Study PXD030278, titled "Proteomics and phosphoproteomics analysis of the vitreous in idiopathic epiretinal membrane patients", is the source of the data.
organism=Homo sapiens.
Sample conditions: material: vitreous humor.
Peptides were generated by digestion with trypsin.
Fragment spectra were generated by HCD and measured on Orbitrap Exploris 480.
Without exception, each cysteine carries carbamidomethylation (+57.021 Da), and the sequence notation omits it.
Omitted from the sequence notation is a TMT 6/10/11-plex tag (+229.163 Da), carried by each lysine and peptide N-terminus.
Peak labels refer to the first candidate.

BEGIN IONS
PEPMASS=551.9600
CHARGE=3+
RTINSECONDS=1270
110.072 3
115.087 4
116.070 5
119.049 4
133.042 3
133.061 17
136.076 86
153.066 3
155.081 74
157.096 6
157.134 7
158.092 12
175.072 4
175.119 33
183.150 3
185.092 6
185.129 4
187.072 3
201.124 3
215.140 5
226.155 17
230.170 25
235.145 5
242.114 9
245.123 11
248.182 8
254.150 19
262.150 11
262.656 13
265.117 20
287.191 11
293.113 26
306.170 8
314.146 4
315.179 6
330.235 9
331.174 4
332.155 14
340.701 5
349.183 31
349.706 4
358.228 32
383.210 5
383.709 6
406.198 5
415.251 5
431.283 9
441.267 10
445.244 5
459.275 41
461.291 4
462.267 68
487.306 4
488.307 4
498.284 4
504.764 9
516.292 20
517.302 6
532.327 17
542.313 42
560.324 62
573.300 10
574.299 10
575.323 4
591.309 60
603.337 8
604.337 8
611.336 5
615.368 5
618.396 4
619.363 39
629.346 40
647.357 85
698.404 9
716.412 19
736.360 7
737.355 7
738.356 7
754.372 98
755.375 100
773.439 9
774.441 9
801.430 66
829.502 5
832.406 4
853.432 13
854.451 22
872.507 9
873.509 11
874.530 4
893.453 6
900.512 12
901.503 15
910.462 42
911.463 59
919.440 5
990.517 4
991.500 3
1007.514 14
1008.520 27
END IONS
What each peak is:
y1 175.12
y2 262.15
y3 349.18
y4 462.27
y5 591.31
y6 754.37
y8 910.46
y9 1007.51
b1 287.19
b2 358.23
b3 459.28
b4 560.32
b5 647.36
b7 801.43
y1-NH3 158.09
y2-NH3 245.12
y3-H2O 331.17
y3-NH3 332.16
y4-NH3 445.24
y5-H2O 573.30
y6-H2O 736.36
b3-H2O 441.27
b4-H2O 542.31
b5-H2O 629.35
a2 330.24
a3 431.28
a4 532.33
a5 619.36
a7 773.44
internal PG 155.08
internal GV 157.10
internal SS 175.07
internal SP 185.09
internal LS 201.12
internal SPG 242.11
internal PGV 254.15
internal YE-CO 265.12
internal YE 293.11
internal YEL 406.20
imm(Y) 136.08
cleaved tag 230.17
Sequences that fit:
#1 GATTSPGVYELSSR (secure)
Modified residues: only the fixed ones; Chemical formula: C68[13C]4H117N18[15N]O25; Calculated mass: 1652.8573 Da; Mass error: +0.6 ppm; Explained intensity: 66%; Backbone bonds with an ion: 13 of 13; Protein: IgGFc-binding protein (FCGBP, Q9Y6R7); Organism: Homo sapiens; Observed mass: 1652.858 Da